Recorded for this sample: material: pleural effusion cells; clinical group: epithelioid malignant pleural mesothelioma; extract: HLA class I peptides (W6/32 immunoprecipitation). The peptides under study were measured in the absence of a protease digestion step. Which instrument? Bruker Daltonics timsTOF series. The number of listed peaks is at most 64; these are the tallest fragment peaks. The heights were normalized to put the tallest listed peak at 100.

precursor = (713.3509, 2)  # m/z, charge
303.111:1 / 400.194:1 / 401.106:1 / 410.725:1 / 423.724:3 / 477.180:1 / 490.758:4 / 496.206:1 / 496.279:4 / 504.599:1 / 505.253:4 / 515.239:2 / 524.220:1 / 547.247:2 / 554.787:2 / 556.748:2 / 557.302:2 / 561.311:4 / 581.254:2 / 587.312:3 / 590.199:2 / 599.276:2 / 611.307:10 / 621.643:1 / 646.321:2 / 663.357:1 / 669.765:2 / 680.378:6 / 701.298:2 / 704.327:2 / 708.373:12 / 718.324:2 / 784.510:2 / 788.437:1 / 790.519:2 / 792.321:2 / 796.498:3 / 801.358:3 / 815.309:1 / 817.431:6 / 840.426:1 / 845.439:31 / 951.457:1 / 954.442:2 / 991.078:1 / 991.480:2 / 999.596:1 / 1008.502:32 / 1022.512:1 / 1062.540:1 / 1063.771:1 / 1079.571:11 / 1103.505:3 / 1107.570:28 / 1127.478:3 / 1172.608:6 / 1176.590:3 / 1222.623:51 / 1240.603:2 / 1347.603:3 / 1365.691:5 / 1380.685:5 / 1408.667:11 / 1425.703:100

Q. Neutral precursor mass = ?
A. In daltons, 1424.687, from (m/z − 1.00728) × 2.

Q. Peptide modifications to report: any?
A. The answer is no.

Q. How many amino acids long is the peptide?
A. Length: 10 residues.

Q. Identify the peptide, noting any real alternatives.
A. RLYQFHYVNW
Posterior probability: 0.99

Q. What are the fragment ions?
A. 581.254 y4, 718.324 y5 +H, 561.311 b4, 708.373 b5 +F, 845.439 b6 +H, 1008.502 b7 +Y, 1107.570 b8 +V, 611.307 b9²⁺ +N, 400.194 y3-H2O, 701.298 y5-NH3, 991.480 b7-NH3, 680.378 a5, 817.431 a6, 1079.571 a8, 1425.703 precursor

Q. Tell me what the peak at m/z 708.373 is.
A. You are looking at b5 at m/z 708.373, which corresponds to the first 5 residues (RLYQF), charge 1+.

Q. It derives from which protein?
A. Tyrosine-protein phosphatase non-receptor type 12 (PTPN12, Q05209), residues 188 to 197.